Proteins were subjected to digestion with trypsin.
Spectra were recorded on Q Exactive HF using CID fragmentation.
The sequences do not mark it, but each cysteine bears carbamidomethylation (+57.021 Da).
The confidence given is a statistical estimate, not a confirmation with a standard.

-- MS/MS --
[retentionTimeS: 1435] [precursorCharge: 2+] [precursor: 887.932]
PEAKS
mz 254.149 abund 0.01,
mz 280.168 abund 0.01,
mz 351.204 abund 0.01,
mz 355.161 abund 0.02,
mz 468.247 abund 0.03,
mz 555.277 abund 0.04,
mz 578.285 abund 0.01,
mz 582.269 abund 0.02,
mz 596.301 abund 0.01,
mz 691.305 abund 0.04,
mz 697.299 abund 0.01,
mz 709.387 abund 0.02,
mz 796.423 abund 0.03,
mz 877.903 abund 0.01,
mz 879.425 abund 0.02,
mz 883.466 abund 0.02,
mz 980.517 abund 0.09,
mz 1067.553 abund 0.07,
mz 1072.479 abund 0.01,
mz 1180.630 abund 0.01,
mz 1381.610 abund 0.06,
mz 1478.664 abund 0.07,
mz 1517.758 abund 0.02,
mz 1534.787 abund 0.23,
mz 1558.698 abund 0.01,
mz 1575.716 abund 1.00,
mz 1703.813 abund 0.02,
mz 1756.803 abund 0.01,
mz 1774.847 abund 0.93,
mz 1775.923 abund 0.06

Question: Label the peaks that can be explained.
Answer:
- y4, 582.27
- y5, 697.30
- y8, 1072.48
- y11, 1381.61
- y11²⁺, 691.31
- y12, 1478.66
- y13, 1575.72
- y14, 1703.81
- y13-NH3, 1558.70
- b3-NH3, 280.17
- p, 1774.85

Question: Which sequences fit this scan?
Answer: AKPPPPDEFVDCFQK
Probability: 0.99
Next best: none close